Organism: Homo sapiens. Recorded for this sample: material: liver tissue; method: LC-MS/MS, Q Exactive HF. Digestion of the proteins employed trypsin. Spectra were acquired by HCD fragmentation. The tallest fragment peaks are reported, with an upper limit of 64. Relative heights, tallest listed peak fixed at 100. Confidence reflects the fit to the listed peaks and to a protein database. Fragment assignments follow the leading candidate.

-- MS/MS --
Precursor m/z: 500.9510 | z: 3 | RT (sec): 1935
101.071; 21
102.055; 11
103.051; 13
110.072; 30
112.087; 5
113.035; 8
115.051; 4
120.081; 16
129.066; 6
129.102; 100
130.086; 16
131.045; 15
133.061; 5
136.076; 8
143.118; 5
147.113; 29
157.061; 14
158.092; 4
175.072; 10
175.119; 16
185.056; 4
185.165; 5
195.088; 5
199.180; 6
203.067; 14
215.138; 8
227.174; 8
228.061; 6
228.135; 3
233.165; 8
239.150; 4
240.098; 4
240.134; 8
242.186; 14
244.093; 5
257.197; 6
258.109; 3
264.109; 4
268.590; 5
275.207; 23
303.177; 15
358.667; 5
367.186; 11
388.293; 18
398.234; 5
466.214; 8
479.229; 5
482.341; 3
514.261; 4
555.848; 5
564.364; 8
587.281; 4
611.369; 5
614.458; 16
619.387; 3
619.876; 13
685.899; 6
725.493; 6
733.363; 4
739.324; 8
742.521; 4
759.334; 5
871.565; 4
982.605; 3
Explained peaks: immonium Q 101.071, immonium E 102.055, a1+ 103.051, y1-H2O+ 129.102, y1-NH3+ 130.086, b1+ 131.045, y1+ 147.113, b2-H2O+ 228.061, y2-H2O+ 257.197, y2+ 275.207, y3+ 388.293, internal QKQE 514.261, y9-NH3++ 555.848, y9++ 564.364, y5+ 614.458, y10-H2O++ 619.387, y10-NH3++ 619.876, y11++ 685.899, y6-NH3+ 725.493, y6+ 742.521, b6+ 759.334, y7+ 871.565, y8-NH3+ 982.605
Top hit: [Carbamyl]-SDQKQEQLLLKK
ID confidence: confident, 99%
Lower-ranked matches: none
Modified residues: carbamylation on the N-terminus; Elemental formula: C64H113N19O22; Calculated monoisotopic mass: 1499.8308 Da; Intensity explained: 52%; Protein match: Signal transducer and activator of transcription 1-alpha/beta (STAT1, P42224); Residues: 190-201; Residues whose order the peaks leave open: D2-Q3, K4-Q5